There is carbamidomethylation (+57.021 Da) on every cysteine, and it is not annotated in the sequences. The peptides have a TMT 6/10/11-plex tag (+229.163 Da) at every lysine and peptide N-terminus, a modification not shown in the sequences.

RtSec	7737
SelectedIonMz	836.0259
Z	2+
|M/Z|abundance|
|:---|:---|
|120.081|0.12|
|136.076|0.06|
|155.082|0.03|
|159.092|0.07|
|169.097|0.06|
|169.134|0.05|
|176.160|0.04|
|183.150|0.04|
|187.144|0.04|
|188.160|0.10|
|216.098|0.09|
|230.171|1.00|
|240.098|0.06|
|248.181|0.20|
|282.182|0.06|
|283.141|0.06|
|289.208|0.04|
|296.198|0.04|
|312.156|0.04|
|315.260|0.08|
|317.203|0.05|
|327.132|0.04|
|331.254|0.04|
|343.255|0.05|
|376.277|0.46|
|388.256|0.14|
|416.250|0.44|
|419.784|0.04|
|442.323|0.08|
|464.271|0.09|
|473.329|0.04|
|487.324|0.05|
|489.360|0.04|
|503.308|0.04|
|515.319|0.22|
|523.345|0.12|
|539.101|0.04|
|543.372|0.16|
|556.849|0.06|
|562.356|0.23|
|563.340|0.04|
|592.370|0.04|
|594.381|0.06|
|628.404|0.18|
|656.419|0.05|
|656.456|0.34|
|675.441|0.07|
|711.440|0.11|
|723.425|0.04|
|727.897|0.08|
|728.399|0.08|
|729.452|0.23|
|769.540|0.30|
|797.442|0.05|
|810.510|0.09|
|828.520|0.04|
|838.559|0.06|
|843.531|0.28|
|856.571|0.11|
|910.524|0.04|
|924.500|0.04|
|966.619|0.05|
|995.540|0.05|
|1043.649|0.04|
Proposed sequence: WVITVPAIWK
Assignment confidence: low
Other possibilities: WVLTVPAIWK (low)
Measured neutral mass: 1670.037 Da
Peaks accounted for (top candidate):
159.092 imm. W
230.171 whole tag
282.182 int(PAI)
376.277 y1
388.256 a1
416.250 b1
487.324 a2
515.319 b2
562.356 y2
628.404 b3
675.441 y3
711.440 b4-H2O
729.452 b4
810.510 b5-H2O
828.520 b5
843.531 y5
1043.649 y7

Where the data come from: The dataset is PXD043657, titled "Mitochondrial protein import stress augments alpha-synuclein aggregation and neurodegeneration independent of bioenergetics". Derived from Mus musculus. Conditions of this sample: material: spinal cord, Triton X-100 insoluble fraction; extract: 0.5% Triton X-100 insoluble fraction. Digested with trypsin. The instrument in this experiment was Orbitrap Fusion Lumos.